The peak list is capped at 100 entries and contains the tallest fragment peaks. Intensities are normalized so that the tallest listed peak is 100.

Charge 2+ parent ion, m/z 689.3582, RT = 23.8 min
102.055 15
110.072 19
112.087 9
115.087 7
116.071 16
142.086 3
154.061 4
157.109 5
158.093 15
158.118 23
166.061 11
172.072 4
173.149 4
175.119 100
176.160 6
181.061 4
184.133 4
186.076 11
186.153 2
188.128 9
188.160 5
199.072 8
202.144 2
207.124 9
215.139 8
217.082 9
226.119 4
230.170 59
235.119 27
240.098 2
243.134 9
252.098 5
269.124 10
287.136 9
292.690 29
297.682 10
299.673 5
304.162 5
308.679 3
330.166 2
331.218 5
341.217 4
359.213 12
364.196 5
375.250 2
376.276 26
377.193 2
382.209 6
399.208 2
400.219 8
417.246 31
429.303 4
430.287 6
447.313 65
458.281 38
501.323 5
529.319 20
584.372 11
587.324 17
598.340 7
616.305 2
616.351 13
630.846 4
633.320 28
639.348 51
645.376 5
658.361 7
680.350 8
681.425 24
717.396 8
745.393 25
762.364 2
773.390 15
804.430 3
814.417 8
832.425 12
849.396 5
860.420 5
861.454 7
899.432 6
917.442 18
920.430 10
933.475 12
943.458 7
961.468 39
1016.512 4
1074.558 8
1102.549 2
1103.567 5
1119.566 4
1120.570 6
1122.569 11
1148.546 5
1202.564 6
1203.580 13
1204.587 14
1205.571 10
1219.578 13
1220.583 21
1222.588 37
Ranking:
* [TMT6plex]-K[Succinyl]ASESELER (0.90)
Modifications: a TMT 6/10/11-plex tag on the N-terminus and succinylation on K1 | Elemental formula: C54[13C]4H97N14[15N]O23 | Intensity explained: 42% | Bond coverage: 8 of 8 | Source protein: Plectin (Plec, Q9QXS1) | Protein positions: 2045-2053 | Observed mass: 1376.702 Da | Order not fixed by the main ion series: none
Fragment ions:
mz,ion
102.06,imm E
112.09,imm R-NH3
157.11,y1-H2O+
158.09,y1-NH3+
175.12,y1+
230.17,tag ion
287.14,y2-NH3+
304.16,y2+
330.17,int SEL
364.20,b4-H2O++
400.22,y3-NH3+
417.25,y3+
430.29,a1+
458.28,b1+
501.32,a2+
529.32,b2+
598.34,b3-H2O+
616.35,b3+
633.32,y5+
680.35,precursor-H2O++
717.40,a4+
745.39,b4+
762.36,y6+
804.43,a5+
814.42,b5-H2O+
832.43,b5+
849.40,y7+
920.43,y8+
933.48,a6+
943.46,b6-H2O+
961.47,b6+
1074.56,b7+

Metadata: Species sampled: Mus musculus. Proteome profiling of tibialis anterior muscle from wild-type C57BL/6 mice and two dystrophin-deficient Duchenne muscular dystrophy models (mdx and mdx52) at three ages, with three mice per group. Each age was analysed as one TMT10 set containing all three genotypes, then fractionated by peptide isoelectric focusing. Recorded for this sample: strain: C57BL/6 background; material: tibialis anterior muscle; health: mixed: healthy and Duchenne muscular dystrophy models; time: 80 weeks of age; multiplexed genotypes: wild type, mdx, mdx52 (3 mice each); fraction: IEF fraction 24. The sample was digested using trypsin. Recorded with HCD fragmentation (instrument: Q Exactive).